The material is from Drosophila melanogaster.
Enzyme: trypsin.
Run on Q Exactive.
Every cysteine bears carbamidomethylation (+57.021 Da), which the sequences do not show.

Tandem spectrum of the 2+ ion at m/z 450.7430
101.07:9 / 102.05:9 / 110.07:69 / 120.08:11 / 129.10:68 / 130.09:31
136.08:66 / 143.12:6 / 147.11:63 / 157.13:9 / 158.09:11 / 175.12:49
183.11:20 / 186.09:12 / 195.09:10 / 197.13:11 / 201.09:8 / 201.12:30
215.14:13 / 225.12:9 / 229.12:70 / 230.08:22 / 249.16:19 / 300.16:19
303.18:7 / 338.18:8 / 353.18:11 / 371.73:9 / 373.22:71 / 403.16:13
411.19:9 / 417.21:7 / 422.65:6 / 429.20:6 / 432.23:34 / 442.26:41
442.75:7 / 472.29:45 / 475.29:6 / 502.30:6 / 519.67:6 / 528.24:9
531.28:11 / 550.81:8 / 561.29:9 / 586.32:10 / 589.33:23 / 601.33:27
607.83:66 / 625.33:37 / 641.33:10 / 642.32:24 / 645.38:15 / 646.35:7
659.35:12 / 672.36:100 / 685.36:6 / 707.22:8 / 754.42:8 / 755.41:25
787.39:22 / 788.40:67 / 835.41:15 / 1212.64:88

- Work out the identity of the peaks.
  672.36 -> y6 | 229.12 -> b2 | 175.12 -> y1 | 625.33 -> b6 | 201.12 -> a2 | 787.39 -> y7 | 158.09 -> y1-17 | 102.05 -> E immonium

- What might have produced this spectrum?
  LDGPIETR (90%)

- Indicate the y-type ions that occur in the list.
  y1, y6 and y7.

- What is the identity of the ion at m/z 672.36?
  The ion y6 accounts for m/z 672.36: the last 6 residues (GPIETR), charge 1+.

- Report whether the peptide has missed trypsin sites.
  None were missed.

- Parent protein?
  RNA cytidine acetyltransferase (l(1)G0020, Q9W3C1), residues 972 to 979.